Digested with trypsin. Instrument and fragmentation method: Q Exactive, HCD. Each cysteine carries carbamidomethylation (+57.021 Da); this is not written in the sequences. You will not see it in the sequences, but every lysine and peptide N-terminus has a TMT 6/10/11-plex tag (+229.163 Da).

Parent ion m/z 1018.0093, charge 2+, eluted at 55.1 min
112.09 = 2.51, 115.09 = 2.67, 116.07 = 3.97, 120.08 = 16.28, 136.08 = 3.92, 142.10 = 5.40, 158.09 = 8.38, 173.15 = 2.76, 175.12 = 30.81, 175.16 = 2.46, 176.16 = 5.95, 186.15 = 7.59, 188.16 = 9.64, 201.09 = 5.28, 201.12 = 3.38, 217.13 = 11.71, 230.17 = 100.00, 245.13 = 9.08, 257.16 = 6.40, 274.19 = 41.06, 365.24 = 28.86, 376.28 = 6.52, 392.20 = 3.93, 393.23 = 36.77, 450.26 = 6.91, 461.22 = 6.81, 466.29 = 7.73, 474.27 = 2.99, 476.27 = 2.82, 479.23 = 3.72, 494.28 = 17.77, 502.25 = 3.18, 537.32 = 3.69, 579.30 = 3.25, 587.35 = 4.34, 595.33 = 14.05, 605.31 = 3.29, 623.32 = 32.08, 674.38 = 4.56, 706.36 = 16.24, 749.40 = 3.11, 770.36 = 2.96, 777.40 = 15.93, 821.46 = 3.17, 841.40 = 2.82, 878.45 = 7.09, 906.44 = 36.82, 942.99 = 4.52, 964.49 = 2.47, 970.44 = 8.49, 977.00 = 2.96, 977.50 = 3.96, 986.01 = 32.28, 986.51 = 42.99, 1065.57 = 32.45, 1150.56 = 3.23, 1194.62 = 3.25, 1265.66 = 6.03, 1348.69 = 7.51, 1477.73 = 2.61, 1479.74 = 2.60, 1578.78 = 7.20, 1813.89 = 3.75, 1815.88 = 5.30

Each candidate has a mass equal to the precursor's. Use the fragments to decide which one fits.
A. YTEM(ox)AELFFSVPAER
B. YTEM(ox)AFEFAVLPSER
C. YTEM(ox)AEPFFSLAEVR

The answer is YTEM(ox)AEPFFSLAEVR, option C.

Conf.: high, 99%
Assignments: 112.09 -> Imm-R-17 | 120.08 -> Imm-F | 136.08 -> Imm-Y | 158.09 -> y1-17 | 175.12 -> y1 | 201.09 -> int. AE | 201.12 -> int. SL | 217.13 -> int. PF-28 | 230.17 -> cleaved tag | 245.13 -> int. PF | 257.16 -> y2-17 | 274.19 -> y2 | 365.24 -> a1 | 392.20 -> int. PFF | 393.23 -> b1 | 466.29 -> a2 | 474.27 -> y4 | 476.27 -> b2-18 | 479.23 -> int. PFFS | 494.28 -> b2 | 587.35 -> y5 | 595.33 -> a3 | 605.31 -> b3-18 | 623.32 -> b3 | 674.38 -> y6 | 706.36 -> b4-64 | 770.36 -> b4 | 777.40 -> b5-64 | 821.46 -> y7 | 841.40 -> b5 | 906.44 -> b6-64 | 970.44 -> b6 | 986.01 -> precursor-64^2+ | 986.51 -> precursor-64^2+ M+1 | 1065.57 -> y9 | 1150.56 -> b8-64 | 1194.62 -> y10 | 1265.66 -> y11 | 1348.69 -> y12-64 | 1477.73 -> y13-64 | 1578.78 -> y14-64